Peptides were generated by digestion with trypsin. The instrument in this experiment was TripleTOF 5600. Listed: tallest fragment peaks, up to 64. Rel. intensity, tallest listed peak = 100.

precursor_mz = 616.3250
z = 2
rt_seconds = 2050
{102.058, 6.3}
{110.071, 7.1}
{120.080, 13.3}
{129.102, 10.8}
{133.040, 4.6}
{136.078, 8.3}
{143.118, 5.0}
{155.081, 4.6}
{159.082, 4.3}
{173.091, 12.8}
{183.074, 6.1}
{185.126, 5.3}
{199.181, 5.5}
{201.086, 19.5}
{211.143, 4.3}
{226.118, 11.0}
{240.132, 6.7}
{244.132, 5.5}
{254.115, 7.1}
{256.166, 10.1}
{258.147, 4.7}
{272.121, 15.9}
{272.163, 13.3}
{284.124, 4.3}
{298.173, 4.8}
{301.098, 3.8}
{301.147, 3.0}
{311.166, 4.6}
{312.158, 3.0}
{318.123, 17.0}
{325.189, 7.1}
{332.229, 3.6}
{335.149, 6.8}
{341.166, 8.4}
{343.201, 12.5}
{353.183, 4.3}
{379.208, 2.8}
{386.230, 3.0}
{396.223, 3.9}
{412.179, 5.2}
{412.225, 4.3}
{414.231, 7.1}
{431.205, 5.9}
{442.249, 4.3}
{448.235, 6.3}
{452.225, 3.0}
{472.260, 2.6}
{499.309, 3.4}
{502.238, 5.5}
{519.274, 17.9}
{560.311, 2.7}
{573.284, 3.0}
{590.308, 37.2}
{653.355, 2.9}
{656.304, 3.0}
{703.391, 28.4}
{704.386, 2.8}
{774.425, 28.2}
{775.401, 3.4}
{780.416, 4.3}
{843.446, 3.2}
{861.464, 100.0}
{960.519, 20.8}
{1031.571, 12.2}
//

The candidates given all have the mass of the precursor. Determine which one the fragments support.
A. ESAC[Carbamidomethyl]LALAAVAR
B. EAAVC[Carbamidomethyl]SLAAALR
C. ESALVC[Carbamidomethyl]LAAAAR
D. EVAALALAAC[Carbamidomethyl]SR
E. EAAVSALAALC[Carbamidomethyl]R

EAAVSALAALC[Carbamidomethyl]R, option E.

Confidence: 99%
What each peak is: 173.09 (a(2)), 183.07 (b(2)-H2O), 201.09 (b(2)), 244.13 (a(3)), 254.12 (b(3)-H2O), 256.17 (ALA internal), 272.12 (b(3)), 272.16 (SAL internal), 318.12 (y(2)-NH3), 335.15 (y(2)), 353.18 (b(4)-H2O), 379.21 (y(7)-NH3^2+), 431.21 (y(3)-NH3), 448.24 (y(3)), 472.26 (y(9)-NH3^2+), 502.24 (y(4)-NH3), 519.27 (y(4)), 573.28 (y(5)-NH3), 590.31 (y(5)), 703.39 (y(6)), 774.43 (y(7)), 843.45 (y(8)-H2O), 861.46 (y(8)), 960.52 (y(9)), 1031.57 (y(10))